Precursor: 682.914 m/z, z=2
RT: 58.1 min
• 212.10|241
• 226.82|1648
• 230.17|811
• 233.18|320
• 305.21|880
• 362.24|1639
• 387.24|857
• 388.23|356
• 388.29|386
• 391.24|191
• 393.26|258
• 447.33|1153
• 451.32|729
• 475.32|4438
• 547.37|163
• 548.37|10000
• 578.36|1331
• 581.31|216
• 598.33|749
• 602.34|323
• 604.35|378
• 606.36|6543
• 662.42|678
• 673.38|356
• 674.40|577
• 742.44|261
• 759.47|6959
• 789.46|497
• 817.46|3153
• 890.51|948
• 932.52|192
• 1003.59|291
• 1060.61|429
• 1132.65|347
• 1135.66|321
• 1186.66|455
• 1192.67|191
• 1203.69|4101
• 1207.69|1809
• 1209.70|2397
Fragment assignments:
ion	m/z
y_1	451.32
y_2	548.37
y_3	662.42
y_4	759.47
y_5	890.51
y_6	1003.59
b_1	362.24
b_2	475.32
b_3	606.36
b_5	817.46
y_4-NH3	742.44
a_2	447.33
a_3	578.36
a_5	789.46
parent-NH3^2+	674.40
internal PN	212.10
whole tag	305.21
Sequences that fit:
#1 (+304.21)-GLMPNPK(+304.21)	firm, 99%
Monoisotopic mass: 1363.8143 Da; Share of listed intensity explained: 70%; Cleavages seen: 6 of 6; Order not shown by the fragments: none

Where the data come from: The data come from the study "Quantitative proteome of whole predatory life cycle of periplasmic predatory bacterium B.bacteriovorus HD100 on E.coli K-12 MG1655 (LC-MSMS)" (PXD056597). Species of origin: Bdellovibrio bacteriovorus HD100. Sample details: strain: HD100 and K-12 MG1655; material: cell pellet; genotype: wild type; medium: Ca/HEPES buffer. The protease used was trypsin. Analysis was carried out on Orbitrap Fusion Lumos.